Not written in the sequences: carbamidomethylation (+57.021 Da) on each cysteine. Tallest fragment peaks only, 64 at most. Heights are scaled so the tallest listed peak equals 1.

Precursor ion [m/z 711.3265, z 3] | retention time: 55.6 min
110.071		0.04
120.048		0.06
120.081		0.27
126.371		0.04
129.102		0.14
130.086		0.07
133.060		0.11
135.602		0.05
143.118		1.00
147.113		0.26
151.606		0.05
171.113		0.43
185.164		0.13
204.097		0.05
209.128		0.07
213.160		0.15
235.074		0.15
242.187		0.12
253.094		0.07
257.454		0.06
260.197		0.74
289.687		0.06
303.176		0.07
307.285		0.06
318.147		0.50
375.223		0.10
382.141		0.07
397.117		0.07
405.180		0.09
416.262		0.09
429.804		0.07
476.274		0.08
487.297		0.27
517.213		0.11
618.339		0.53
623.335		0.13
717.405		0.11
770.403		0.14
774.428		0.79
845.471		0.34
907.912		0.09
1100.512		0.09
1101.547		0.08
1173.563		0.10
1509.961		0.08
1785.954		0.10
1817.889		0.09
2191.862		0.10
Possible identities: {"GLM[Oxidation]SFVEDHSNEFFTDLK": "99%"}
Precursor mass error: +0.4 ppm
Intensity explained: 54%
Source protein: Single-strand DNA endonuclease ASTE1 (ASTE1, Q2TB18)
Residues: 5-22
Species: Homo sapiens
Neutral mass: 2130.958 Da
Peaks accounted for:
- 110.071: imm. H
- 120.081: imm. F
- 129.102: y(1)-H2O
- 130.086: y(1)-NH3
- 143.118: a(2)
- 147.113: y(1)
- 171.113: b(2)
- 235.074: M[Oxidation]S internal
- 242.187: y(2)-H2O
- 253.094: DH internal
- 260.197: y(2)
- 318.147: b(3)
- 375.223: y(3)
- 382.141: M[Oxidation]SF internal
- 405.180: b(4)
- 476.274: y(4)
- 623.335: y(5)
- 770.403: y(6)
- 907.912: y(15)++
- 1100.512: y(9)

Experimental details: The biological source of the sample is Homo sapiens. Proteins were cut into peptides with trypsin. Fragmentation was carried out by HCD.